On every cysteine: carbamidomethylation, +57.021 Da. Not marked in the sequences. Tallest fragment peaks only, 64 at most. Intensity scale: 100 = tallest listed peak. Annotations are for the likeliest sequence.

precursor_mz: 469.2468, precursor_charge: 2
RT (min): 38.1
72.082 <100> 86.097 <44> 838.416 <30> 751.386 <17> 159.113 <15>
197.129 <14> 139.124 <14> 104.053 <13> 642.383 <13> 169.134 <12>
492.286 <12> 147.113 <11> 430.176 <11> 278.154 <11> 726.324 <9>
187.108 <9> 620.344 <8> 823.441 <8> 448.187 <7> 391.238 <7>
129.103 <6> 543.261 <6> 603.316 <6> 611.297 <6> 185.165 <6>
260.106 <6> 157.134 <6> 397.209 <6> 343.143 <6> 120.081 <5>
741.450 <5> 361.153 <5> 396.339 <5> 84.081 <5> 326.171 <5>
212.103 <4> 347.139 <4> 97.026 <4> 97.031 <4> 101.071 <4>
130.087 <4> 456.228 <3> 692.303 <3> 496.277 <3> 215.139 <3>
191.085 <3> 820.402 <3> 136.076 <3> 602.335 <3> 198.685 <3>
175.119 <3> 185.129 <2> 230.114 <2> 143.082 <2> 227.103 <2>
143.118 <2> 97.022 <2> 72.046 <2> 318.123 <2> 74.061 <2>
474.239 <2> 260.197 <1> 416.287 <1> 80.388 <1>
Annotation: y(1) 147.113, y(2) 278.154, y(3) 391.238, y(4) 492.286, y(5) 620.344, y(6) 751.386, y(7) 838.416, b(2) 187.108, y(1)-H2O 129.103, y(1)-NH3 130.087, y(5)-H2O 602.335, y(5)-NH3 603.316, y(7)-H2O 820.402, a(2) 159.113, TI-H2O internal 197.129, QT-H2O internal 212.103, TI internal 215.139, QT internal 230.114, MQ internal 260.106, MQT-H2O internal 343.143, SMQ internal 347.139, MQT internal 361.153, SMQT internal 448.187, MQTI internal 474.239, immonium V 72.082, immonium T 74.061, immonium K-NH3 84.081, immonium L/I 86.097, immonium Q 101.071, immonium M 104.053
Assignment: VSMQTIMK
Estimated probability: 0.99
Other possibilities: -
PTMs: none
Molecular formula: C39H72N10O12S2
Calculated mass: 936.4773 Da
Error: +1.9 ppm
Share of listed intensity explained: 69%
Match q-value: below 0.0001
Observed mass: 936.479 Da
Order taken from the database: none

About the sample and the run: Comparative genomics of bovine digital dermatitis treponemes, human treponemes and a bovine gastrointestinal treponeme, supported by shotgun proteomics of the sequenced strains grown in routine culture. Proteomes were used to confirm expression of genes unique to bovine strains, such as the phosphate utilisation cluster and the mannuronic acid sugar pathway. Experimental condition: organism: Treponema phagedenis; material: cell pellet. Protease: trypsin. Mass spectrometer: Q Exactive.